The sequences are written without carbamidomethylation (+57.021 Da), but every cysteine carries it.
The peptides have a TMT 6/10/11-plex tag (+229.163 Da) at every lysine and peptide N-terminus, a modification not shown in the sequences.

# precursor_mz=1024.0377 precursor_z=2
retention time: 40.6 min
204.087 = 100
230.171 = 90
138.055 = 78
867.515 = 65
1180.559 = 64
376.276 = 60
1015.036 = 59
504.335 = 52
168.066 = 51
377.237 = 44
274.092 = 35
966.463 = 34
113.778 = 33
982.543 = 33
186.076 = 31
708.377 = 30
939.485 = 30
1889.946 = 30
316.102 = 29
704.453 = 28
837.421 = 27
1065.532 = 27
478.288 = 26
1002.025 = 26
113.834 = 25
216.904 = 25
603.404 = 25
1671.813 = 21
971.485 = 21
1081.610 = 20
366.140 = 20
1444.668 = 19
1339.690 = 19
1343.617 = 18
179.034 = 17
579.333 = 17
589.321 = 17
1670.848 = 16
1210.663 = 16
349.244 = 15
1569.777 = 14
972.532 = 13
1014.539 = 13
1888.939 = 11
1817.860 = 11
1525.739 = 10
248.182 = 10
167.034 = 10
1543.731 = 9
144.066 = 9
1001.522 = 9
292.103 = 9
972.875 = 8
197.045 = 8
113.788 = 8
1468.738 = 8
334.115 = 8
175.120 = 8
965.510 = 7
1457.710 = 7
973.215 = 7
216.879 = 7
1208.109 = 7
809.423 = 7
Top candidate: FTTEEEVDYTVQK 99%
Mass error: +2.2 ppm | Source protein: Cysteine desulfurase (Nfs1, Q99P39) | Protein positions: 407-419 | Measured neutral mass: 2046.061 Da
Fragment assignments:
204.087 = 100 <n/a>
230.171 = 90 <tag ion>
138.055 = 78 <n/a>
867.515 = 65 <y5+>
1180.559 = 64 <b8+>
376.276 = 60 <y1+>
1015.036 = 59 <p-H2O++>
504.335 = 52 <y2+>
168.066 = 51 <n/a>
377.237 = 44 <b1+>
274.092 = 35 <n/a>
966.463 = 34 <b6+>
113.778 = 33 <n/a>
982.543 = 33 <y6+>
186.076 = 31 <n/a>
708.377 = 30 <b4+>
939.485 = 30 <n/a>
1889.946 = 30 <n/a>
316.102 = 29 <n/a>
704.453 = 28 <y4+>
837.421 = 27 <b5+>
1065.532 = 27 <b7+>
478.288 = 26 <b2+>
1002.025 = 26 <n/a>
113.834 = 25 <n/a>
216.904 = 25 <n/a>
603.404 = 25 <y3+>
1671.813 = 21 <n/a>
971.485 = 21 <n/a>
1081.610 = 20 <y7+>
366.140 = 20 <n/a>
1444.668 = 19 <b10+>
1339.690 = 19 <y9+>
1343.617 = 18 <b9+>
179.034 = 17 <n/a>
579.333 = 17 <b3+>
589.321 = 17 <n/a>
1670.848 = 16 <y12+>
1210.663 = 16 <y8+>
349.244 = 15 <a1+>
1569.777 = 14 <y11+>
972.532 = 13 <n/a>
1014.539 = 13 <n/a>
1888.939 = 11 <n/a>
1817.860 = 11 <n/a>
1525.739 = 10 <b11-H2O+>
248.182 = 10 <n/a>
167.034 = 10 <n/a>
1543.731 = 9 <b11+>
144.066 = 9 <n/a>
1001.522 = 9 <n/a>
292.103 = 9 <n/a>
972.875 = 8 <n/a>
197.045 = 8 <n/a>
113.788 = 8 <n/a>
1468.738 = 8 <y10+>
334.115 = 8 <n/a>
175.120 = 8 <n/a>
965.510 = 7 <y6-NH3+>
1457.710 = 7 <n/a>
973.215 = 7 <n/a>
216.879 = 7 <n/a>
1208.109 = 7 <n/a>
809.423 = 7 <a5+>

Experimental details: The sample is from Rattus norvegicus. Proteolysis: trypsin. Instrument and fragmentation method: Q Exactive HF, HCD.